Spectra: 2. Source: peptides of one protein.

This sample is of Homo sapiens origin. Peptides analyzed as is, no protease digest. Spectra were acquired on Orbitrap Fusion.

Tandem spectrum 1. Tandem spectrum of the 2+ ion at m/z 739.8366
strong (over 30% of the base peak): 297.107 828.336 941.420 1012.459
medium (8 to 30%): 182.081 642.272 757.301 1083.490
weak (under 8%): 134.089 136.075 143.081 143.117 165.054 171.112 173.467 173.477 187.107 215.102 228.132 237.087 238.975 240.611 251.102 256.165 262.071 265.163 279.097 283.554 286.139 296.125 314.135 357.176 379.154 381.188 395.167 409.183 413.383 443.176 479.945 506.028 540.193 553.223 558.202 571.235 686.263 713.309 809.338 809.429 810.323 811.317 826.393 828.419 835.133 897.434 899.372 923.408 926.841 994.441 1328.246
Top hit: DPDTEQAALAAVDY (prob. 0.95)
Fragment ions: b8 (828.336), b9 (941.420), b10 (1012.459), y2 (297.107), b7 (757.301), b11 (1083.490), y1 (182.081), internal PDTEQA (642.272), internal PDTEQ (571.235), internal AVD (286.139), Imm-Y (136.075), internal VD (215.102), b10-H2O (994.441), b6 (686.263), b8-H2O (810.323), y2-H2O (279.097), internal AV (171.112), internal AV-CO (143.117), b9-H2O (923.408), internal PDT (314.135), internal PDTE (443.176), internal AAL (256.165), b8-NH3 (811.317), b5 (558.202), internal AAVD (357.176), b5-H2O (540.193), internal PDT-H2O (296.125), internal VD-CO (187.107), internal AA (143.081)

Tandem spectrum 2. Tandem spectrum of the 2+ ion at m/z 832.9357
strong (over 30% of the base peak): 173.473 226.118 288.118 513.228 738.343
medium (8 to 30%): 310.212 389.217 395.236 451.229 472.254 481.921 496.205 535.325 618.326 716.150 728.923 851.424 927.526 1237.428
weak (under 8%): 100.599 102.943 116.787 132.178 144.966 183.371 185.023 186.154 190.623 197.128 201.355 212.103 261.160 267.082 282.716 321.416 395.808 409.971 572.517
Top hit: LFQTQPVIPQPQPDG (prob. 0.99)
Fragment ions: y3 (288.118), internal QP (226.118), y5 (513.228), y7 (738.343), b5 (618.326), internal PQPQ (451.229), y5-NH3 (496.205), y8 (851.424), internal PVIPQ (535.325), b8 (927.526), internal PVI (310.212), b3 (389.217), b4-H2O (472.254), b2 (261.160), internal PV (197.128)

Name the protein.
Alpha-2-HS-glycoprotein (AHSG, P12763, Bos taurus).

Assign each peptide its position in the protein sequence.
DPDTEQAALAAVDY (34-47), LFQTQPVIPQPQPDG (250-264).

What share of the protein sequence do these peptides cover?
Together they cover 29 out of 359 residues (8%).